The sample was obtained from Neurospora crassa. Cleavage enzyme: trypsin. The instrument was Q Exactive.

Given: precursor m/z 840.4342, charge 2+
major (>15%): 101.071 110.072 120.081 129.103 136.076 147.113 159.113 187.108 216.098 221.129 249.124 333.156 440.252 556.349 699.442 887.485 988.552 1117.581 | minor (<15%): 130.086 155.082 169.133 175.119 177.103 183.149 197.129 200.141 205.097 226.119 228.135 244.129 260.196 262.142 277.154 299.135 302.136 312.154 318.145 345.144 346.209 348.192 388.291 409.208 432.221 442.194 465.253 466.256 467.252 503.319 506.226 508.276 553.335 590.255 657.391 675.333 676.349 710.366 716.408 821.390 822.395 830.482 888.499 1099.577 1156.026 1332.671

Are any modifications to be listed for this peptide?
Nope.

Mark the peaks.
147.11 [y1+] | 260.20 [y2+] | 388.29 [y3+] | 503.32 [y4+] | 699.44 [y6+] | 830.48 [y7+] | 988.55 [y9+] | 1117.58 [y10+] | 1332.67 [y12+] | 249.12 [b2+] | 348.19 [b3+] | 129.10 [y1-H2O+] | 130.09 [y1-NH3+] | 1099.58 [y10-H2O+] | 221.13 [a2+] | 159.11 [int(VS-CO)] | 169.13 [int(PV-CO)] | 187.11 [int(VS)] | 197.13 [int(PV)] | 216.10 [int(SQ)] | 244.13 [int(DK)] | 312.15 [int(PVD)] | 440.25 [int(PVDK)] | 553.34 [int(PVDKL)] | 101.07 [imm Q] | 120.08 [imm F]

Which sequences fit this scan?
TFVSQETGMPVDKLK
Confidence: very strong, 99%

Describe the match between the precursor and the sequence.
A theoretical m/z of 840.4373 puts the error at -3.7 ppm.

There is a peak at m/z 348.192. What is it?
That peak, m/z 348.192, is b3+: the first 3 residues (TFV), charge 1+.

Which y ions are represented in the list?
y1, y2, y3, y4, y6, y7, y9, y10 and y12.

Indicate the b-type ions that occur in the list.
b2 and b3.